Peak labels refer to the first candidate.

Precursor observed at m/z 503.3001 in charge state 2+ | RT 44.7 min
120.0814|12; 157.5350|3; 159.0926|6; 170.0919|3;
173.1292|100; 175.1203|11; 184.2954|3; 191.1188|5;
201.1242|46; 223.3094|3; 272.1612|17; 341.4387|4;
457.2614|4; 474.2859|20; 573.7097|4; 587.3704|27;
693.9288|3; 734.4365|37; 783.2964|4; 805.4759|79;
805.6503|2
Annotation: 175.1203 = y1 | 474.2859 = y3 | 587.3704 = y4 | 734.4365 = y5 | 805.4759 = y6 | 201.1242 = b2 | 272.1612 = b3 | 457.2614 = y3-NH3 | 173.1292 = a2 | 120.0814 = imm(F) | 159.0926 = imm(W)
ID: SLAFLWLR
Estimated probability: 0.99
Could also be: none close
Molecular formula: C50H76N12O10; Monoisotopic mass: 1004.5807 Da; Mass error: +4.9 ppm; Intensity explained: 91%; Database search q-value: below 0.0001; Protein match: Diadenylate cyclase (dacA, A0A1M6E4L7); Observed mass: 1004.586 Da; Residues the ladder does not order: S1-L2, W6-L7

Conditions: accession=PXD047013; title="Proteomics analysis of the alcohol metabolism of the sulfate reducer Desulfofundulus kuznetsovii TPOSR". The sample material stems from Desulfofundulus sp. TPOSR. The digesting enzyme was trypsin. Instrument used: Orbitrap Exploris 480. Fragmentation used: HCD.